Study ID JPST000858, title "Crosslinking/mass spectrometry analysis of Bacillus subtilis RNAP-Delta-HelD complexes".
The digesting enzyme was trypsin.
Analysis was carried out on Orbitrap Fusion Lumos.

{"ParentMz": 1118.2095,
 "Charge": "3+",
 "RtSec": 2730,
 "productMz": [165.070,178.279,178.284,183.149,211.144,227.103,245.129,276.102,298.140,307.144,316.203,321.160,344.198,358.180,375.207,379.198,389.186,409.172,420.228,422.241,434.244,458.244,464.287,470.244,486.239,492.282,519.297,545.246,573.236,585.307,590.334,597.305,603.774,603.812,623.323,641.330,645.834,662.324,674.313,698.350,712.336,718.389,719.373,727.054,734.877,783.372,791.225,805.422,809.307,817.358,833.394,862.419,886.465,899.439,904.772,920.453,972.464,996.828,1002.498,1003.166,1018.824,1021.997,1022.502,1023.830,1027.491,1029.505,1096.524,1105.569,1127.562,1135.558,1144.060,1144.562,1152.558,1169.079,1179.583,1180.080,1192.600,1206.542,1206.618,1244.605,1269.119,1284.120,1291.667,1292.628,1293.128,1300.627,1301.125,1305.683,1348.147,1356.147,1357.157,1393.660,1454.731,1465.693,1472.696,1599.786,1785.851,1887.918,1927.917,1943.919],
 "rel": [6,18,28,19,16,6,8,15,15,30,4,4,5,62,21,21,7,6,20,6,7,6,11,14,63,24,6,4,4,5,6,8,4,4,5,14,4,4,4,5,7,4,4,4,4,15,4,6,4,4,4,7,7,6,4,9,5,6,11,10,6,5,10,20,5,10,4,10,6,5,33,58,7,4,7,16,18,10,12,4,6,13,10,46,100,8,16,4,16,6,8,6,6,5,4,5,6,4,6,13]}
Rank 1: [Gln->pyro-Glu]-QAVPLM[Oxidation]QPEAPFVGTGM[Oxidation]EYVSGKDSGAAVIC[Carbamidomethyl]K, probability 80%
Neutral mass: 3351.607 Da
Identified fragments:
307.144 → y2
379.198 → b4
420.228 → y3
464.287 → a5
492.282 → b5
519.297 → y4
590.334 → y5
718.389 → y7
805.422 → y8
920.453 → y9
1096.524 → y21(2+)
1105.569 → y11
1192.600 → y12
1291.667 → y13
1454.731 → y14